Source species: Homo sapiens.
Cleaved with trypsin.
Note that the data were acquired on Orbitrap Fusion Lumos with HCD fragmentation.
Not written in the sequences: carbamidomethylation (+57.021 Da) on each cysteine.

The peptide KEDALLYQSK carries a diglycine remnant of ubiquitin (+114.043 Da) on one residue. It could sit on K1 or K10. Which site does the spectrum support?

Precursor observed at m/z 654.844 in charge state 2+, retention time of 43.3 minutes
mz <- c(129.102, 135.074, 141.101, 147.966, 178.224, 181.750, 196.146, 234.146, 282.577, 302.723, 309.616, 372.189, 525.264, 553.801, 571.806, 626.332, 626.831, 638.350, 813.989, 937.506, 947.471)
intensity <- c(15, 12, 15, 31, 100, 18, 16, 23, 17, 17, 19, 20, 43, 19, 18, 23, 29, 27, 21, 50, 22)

y4 at 525.264, y5 at 638.350 and y8 at 937.506 can be explained by K1 but not by K10. The modification is placed on K1, which gives K(+114.04)EDALLYQSK.

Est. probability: 99%
Annotated peaks: y2 at 234.15 | y4 at 525.26 | y5 at 638.35 | y8 at 937.51 | b2 at 372.19 | b7 at 947.47 | y1-H2O at 129.10